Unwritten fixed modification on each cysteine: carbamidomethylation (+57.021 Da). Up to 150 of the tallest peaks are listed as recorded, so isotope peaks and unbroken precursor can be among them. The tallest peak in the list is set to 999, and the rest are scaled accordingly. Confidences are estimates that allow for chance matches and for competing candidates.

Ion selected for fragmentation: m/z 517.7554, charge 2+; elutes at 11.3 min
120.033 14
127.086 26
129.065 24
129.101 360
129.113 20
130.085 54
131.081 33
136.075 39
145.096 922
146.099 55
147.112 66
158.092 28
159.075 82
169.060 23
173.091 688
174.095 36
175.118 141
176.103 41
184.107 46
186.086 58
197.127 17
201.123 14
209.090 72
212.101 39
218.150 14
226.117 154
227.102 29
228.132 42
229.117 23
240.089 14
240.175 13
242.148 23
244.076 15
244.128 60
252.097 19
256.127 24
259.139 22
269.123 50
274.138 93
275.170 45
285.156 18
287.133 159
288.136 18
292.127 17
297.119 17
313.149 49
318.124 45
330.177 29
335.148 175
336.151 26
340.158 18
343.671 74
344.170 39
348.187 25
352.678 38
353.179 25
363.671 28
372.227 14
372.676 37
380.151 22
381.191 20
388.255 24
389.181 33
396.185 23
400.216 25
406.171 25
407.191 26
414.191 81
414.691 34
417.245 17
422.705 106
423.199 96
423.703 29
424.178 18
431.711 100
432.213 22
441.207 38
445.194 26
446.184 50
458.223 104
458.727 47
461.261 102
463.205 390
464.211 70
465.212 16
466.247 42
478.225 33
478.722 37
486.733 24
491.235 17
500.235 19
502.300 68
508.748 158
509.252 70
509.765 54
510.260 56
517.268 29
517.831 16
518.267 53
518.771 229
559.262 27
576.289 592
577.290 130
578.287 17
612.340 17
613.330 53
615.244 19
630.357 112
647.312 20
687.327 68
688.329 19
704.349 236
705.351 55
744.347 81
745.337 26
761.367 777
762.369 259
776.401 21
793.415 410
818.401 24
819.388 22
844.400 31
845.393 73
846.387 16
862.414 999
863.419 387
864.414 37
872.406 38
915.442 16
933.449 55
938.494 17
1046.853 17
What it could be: {"TATGQLQCR": "99%"}
Modified residues: only the fixed ones
Molecular formula: C40H71N15O15S
Calculated mass: 1033.4975 Da
Precursor mass error: -1.2 ppm
Share of listed intensity explained: 69%
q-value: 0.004
Protein match: protein-synthesizing GTPase (eif-2gamma, Q95XR0)
Residues: 303-311
Species: Caenorhabditis elegans
What each peak is: y1 = 175.118, y2 = 335.148, y3 = 463.205, y4 = 576.289, y5 = 704.349, y5 2+ = 352.678, y6 = 761.367, y6 2+ = 381.191, y7 = 862.414, y7 2+ = 431.711, y8 = 933.449, b2 = 173.091, b3 = 274.138, y1-NH3 = 158.092, y2-NH3 = 318.124, y3-H2O = 445.194, y3-NH3 = 446.184, y4-NH3 = 559.262, y5-NH3 = 687.327, y6-NH3 = 744.347, y6-NH3 2+ = 372.676, y7-H2O = 844.400, y7-NH3 = 845.393, y7-H2O 2+ = 422.705, y7-NH3 2+ = 423.199, y8-H2O = 915.442, y8-H2O 2+ = 458.223, b3-H2O = 256.127, b4-H2O = 313.149, b5-H2O = 441.207, a2 = 145.096, precursor-H2O 2+ = 508.748, int TG-CO = 131.081, int TG = 159.075, int GQ = 186.086, int QL = 242.148, int TGQ-H2O = 269.123, int TGQ = 287.133, int TGQL = 400.216, immonium R = 129.113, a2 13C = 146.099, b2 13C = 174.095, int TGQ 13C = 288.136, y2 13C = 336.151, y5 2+ 13C = 353.179, y7-NH3 2+ 13C = 423.703, y7 2+ 13C = 432.213, y8-H2O 2+ 13C = 458.727, y3 13C = 464.211, y3 13C2 = 465.212, precursor-H2O 2+ 13C = 509.252, y4 13C = 577.290, y5-NH3 13C = 688.329, y5 13C = 705.351, y6 13C = 762.369, y7 13C = 863.419

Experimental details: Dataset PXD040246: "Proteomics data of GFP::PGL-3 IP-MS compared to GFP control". The specimen is from Caenorhabditis elegans. Conditions of this sample: material: embryos; treatment: heat stress (26 °C); extract: GFP-Trap immunoprecipitation. Digestion protease: trypsin. Peptides were fragmented with HCD and the spectra were recorded on Orbitrap Exploris 480.